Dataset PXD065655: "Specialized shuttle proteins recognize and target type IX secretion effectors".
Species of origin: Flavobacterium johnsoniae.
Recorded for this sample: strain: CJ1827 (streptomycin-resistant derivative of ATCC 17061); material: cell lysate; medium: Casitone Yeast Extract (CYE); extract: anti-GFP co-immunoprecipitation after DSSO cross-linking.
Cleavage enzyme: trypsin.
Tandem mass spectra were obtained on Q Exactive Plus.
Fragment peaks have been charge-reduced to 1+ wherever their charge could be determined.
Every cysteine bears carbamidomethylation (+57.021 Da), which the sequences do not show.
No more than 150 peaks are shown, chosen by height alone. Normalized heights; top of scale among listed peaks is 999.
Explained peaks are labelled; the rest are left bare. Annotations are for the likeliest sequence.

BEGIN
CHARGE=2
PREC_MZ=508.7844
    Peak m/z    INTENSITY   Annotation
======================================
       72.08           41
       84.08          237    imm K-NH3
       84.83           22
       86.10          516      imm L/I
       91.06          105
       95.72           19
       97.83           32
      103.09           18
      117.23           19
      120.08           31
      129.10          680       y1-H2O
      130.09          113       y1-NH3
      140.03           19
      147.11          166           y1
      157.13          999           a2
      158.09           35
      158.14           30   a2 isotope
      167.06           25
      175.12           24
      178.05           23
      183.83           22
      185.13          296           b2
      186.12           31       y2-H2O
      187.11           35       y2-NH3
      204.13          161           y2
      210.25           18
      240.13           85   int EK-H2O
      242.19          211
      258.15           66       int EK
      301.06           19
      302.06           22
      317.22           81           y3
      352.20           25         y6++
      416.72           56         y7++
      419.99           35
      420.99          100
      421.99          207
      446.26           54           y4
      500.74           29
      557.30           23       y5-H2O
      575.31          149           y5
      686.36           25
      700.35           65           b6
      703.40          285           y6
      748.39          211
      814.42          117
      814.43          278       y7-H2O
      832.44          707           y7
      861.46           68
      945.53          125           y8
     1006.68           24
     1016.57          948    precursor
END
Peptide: AIEKEELGK (0.99)
Modified residues: none | Elemental formula: C44H77N11O16 | Theoretical neutral mass: 1015.5550 Da | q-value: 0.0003 | Order not fixed by the main ion series: none